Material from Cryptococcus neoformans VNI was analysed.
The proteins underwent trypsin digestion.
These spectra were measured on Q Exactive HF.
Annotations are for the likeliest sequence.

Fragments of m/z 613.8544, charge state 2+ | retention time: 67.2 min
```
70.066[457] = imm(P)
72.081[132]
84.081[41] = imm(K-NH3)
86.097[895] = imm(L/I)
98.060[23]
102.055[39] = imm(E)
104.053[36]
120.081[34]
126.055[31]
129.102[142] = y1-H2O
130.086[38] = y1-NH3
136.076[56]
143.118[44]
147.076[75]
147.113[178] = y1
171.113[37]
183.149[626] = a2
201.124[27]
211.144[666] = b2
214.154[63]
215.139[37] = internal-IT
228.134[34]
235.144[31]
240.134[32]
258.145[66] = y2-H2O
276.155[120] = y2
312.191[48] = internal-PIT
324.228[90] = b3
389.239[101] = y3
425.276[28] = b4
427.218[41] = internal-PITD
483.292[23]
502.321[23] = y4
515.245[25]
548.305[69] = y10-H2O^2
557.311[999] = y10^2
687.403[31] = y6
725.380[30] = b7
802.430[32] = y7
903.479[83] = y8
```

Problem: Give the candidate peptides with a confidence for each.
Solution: IPITDNAIIEK
Estimated confidence: 99%

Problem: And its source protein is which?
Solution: Large subunit ribosomal protein L7e (CNAG_00656, J9VM66), residues 168 to 178.

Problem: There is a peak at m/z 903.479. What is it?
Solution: m/z: 903.479 | Ion: y8 | Description: the last 8 residues (TDNAIIEK), charge 1+